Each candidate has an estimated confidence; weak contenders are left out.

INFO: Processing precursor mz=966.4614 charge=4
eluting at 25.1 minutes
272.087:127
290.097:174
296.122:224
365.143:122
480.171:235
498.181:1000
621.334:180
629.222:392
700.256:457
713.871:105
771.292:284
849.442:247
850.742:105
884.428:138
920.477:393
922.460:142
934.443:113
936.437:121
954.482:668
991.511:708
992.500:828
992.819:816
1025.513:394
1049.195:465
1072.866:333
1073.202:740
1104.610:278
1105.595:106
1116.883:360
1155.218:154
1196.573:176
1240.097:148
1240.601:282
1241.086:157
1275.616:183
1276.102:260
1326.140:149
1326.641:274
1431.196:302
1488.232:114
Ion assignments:
- 920.477: y10
- 991.511: y11
- 1104.610: y12
- 621.334: y13 2+
- 713.871: y16 2+
- 849.442: y19 2+
- 1196.573: y25 2+
- 1240.097: y26 2+
- 1275.616: y27 2+
- 850.742: y27 3+
- 1326.140: y28 2+
- 884.428: y28 3+
- 1431.196: y30 2+
- 954.482: y30 3+
- 1488.232: y31 2+
- 992.500: y31 3+
- 1025.513: y32 3+
- 1049.195: y33 3+
- 1072.866: y34 3+
- 296.122: b3-H2O
- 498.181: b5-H2O
- 629.222: b6-H2O
- 700.256: b7-H2O
- 771.292: b8-H2O
- 272.087: internal SSD-H2O
- 290.097: internal SSD
- 1073.202: y34 3+ iso1
- 1240.601: y26 2+ iso1
- 1326.641: y28 2+ iso1
Best hit: EPSSDMAAVNPLTASGHQEQDTGLGGAHIAGTASGLTSAR
Certainty: fairly high
Lower-ranked matches: none
PTMs: none
Monoisotopic mass: 3861.8188 Da
Precursor error: -0.6 ppm
Bond coverage: 15 of 39
Protein match: Mitochondrial antiviral-signaling protein (MAVS, A0A8C0RRB2)
Protein positions: 177-216
Order taken from the database: E1-M6, P11-L12, G16-D21, T22-L24, G25-A27, G31-R40

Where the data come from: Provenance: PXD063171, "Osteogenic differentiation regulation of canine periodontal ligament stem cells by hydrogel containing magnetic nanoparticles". Organism: Canis lupus lupus. Proteins extracted in urea/TEAB with protease inhibitor (EasyPep kit), reduced with TCEP, alkylated with iodoacetamide, digested 3 h, cleaned up, dried and resuspended in 0.1% formic acid; analysed on a Q Exactive. Experimental condition: material: periodontal ligament stem cells. Cleaved with trypsin. Note that the instrument was Q Exactive.